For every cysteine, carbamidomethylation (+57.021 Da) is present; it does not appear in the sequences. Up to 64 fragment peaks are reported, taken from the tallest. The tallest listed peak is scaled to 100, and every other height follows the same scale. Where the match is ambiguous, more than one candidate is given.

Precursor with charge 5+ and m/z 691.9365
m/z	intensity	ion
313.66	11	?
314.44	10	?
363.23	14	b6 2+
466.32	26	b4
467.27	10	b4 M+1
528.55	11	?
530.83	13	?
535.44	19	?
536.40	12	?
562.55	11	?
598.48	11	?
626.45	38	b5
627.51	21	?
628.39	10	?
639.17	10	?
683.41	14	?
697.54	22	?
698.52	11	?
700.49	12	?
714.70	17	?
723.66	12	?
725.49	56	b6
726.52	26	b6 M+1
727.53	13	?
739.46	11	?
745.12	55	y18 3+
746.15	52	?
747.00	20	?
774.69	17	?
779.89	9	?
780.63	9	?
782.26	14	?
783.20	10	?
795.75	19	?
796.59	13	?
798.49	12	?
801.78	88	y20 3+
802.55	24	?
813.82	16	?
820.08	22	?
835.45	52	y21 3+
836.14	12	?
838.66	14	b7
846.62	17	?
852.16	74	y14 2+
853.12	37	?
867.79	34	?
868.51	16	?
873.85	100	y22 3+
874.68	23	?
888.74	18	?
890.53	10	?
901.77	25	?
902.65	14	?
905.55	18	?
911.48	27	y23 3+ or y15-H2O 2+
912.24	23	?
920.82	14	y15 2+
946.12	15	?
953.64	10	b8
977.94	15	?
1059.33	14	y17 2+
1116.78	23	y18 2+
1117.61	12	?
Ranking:
1. RPLVCVLDTGIDYNHPDLRDNM(ox)EVNQAER - 0.99
PTMs: oxidation on M22; Formula: C144H231N45O50S2; Theoretical neutral mass: 3454.6358 Da; Error: +3.0 ppm; Intensity explained: 45%; Protein: subtilisin (SUB1, S8F5S3); Taxon: Toxoplasma gondii

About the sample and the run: Sample species: Toxoplasma gondii. Proteins were proteolysed with trypsin. Instrument = Orbitrap Eclipse. Fragment masses are of low resolution, good to about 0.5 m/z.